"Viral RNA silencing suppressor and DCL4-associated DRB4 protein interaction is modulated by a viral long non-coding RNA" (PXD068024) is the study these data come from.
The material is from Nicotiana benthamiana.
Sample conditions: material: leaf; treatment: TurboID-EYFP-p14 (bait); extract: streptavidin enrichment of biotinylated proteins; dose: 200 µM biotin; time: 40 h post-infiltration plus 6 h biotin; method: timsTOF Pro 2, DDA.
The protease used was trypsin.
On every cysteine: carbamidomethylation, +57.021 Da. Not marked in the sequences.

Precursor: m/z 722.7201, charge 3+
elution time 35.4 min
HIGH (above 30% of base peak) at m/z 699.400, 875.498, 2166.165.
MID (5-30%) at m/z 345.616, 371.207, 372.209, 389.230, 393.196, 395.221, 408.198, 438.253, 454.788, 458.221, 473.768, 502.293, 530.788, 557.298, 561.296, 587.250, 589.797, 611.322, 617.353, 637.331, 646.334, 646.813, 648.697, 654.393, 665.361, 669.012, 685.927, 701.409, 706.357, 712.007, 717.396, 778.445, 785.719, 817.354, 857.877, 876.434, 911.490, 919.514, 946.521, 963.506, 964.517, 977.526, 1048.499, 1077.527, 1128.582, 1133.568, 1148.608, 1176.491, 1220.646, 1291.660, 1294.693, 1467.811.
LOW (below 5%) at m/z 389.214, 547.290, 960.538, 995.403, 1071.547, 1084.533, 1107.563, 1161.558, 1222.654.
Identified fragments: 389.214 = y3; 438.253 = y7(2+); 458.221 = b4; 473.768 = y8(2+); 502.293 = y4; 530.788 = y9(2+); 637.331 = b11-H2O(2+); 646.334 = b11(2+); 665.361 = y5; 699.400 = b6; 778.445 = y6; 875.498 = y7; 919.514 = y15(2+); 946.521 = y8; 1220.646 = b10; 1291.660 = b11
Assignment: LTNEKIPYFNAPIYLQNK (99%)
PTMs: none
Formula: C102H156N24O28
Matched intensity: 38%
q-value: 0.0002